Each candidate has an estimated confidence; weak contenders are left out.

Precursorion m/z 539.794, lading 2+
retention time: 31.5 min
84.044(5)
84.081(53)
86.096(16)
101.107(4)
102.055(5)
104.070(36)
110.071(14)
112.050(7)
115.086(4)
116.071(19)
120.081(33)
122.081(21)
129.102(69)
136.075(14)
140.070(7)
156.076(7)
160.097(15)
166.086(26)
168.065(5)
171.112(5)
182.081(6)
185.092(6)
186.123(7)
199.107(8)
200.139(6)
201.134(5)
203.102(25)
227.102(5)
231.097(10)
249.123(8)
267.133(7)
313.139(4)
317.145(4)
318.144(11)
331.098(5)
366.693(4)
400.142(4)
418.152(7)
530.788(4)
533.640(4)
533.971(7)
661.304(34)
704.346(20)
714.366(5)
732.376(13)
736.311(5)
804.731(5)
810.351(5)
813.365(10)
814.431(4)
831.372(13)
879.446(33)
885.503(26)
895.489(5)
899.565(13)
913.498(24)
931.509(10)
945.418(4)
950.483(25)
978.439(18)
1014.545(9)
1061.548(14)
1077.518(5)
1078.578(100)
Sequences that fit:
1. KAFHRSSVF: 0.99
PTMs: none; Formula: C50H75N15O12; Bond coverage: 5 of 8; Protein: Zinc finger protein 619 (ZNF619, Q8N2I2); Taxon: Homo sapiens; Neutral mass: 1077.573 Da; Residues whose order the peaks leave open: H4-S7
Fragment annotation:
84.044(5) unknown
84.081(53) imm(K-NH3)
86.096(16) unknown
101.107(4) a1
102.055(5) unknown
104.070(36) unknown
110.071(14) imm(H)
112.050(7) unknown
115.086(4) unknown
116.071(19) unknown
120.081(33) imm(F)
122.081(21) unknown
129.102(69) unknown
136.075(14) unknown
140.070(7) unknown
156.076(7) unknown
160.097(15) unknown
166.086(26) y1
168.065(5) unknown
171.112(5) unknown
182.081(6) unknown
185.092(6) unknown
186.123(7) unknown
199.107(8) unknown
200.139(6) b2
201.134(5) unknown
203.102(25) unknown
227.102(5) unknown
231.097(10) unknown
249.123(8) unknown
267.133(7) unknown
313.139(4) unknown
317.145(4) unknown
318.144(11) unknown
331.098(5) unknown
366.693(4) y6^2
400.142(4) unknown
418.152(7) unknown
530.788(4) prec-H2O^2
533.640(4) unknown
533.971(7) unknown
661.304(34) unknown
704.346(20) unknown
714.366(5) y6-H2O
732.376(13) y6
736.311(5) unknown
804.731(5) unknown
810.351(5) unknown
813.365(10) unknown
814.431(4) b7
831.372(13) unknown
879.446(33) y7
885.503(26) a8
895.489(5) b8-H2O
899.565(13) unknown
913.498(24) b8
931.509(10) unknown
945.418(4) unknown
950.483(25) y8
978.439(18) unknown
1014.545(9) unknown
1061.548(14) unknown
1077.518(5) unknown
1078.578(100) prec

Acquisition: The study covers Homo sapiens and Human immunodeficiency virus 1. Experimental condition: strain: CD4.221-C*12:02; material: B lymphoblastoid cells; treatment: HIV-1 NL4-3 infection; genotype: virus wild type; time: 3 days post infection; extract: HLA class I peptides (W6/32 immunoprecipitation); fraction: even fraction pool. Digestion: none; peptides measured without protease treatment. The data come from Q Exactive HF.